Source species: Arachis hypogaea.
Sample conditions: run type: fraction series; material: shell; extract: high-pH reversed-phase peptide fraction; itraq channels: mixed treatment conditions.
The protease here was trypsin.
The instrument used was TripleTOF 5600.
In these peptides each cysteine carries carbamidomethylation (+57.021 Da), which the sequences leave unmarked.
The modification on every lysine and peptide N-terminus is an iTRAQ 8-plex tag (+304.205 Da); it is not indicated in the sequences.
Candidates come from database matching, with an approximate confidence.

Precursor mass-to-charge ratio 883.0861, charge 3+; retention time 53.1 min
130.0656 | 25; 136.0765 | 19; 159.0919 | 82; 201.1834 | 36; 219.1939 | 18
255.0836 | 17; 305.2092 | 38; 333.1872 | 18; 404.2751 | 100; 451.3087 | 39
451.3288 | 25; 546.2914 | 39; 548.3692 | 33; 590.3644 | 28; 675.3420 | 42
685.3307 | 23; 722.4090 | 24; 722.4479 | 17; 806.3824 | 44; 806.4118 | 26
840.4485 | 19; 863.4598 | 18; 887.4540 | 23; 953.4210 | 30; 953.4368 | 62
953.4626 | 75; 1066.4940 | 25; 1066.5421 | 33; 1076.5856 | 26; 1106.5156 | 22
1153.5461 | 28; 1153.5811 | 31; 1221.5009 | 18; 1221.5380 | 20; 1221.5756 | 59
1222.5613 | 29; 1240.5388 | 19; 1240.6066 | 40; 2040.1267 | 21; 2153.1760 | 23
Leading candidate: VWEGSGGEDWSSLFMENVGTR
Estimated probability: 99%
Modifications: only the fixed ones | Precursor mass error: +1.4 ppm | Explained intensity: 46% | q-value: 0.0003 | From protein: Uncharacterized protein (Ahy_B06g086101, A0A444YWS5) | Residues: 245-265 | Species: Arachis hypogaea
Annotation: 159.0919: imm. W; 333.1872: y3; 404.2751: b1; 546.2914: y5; 590.3644: b2; 675.3420: y6; 806.3824: y7; 863.4598: b5; 953.4626: y8; 1066.5421: y9; 1153.5811: y10; 1221.5756: b9; 1240.6066: y11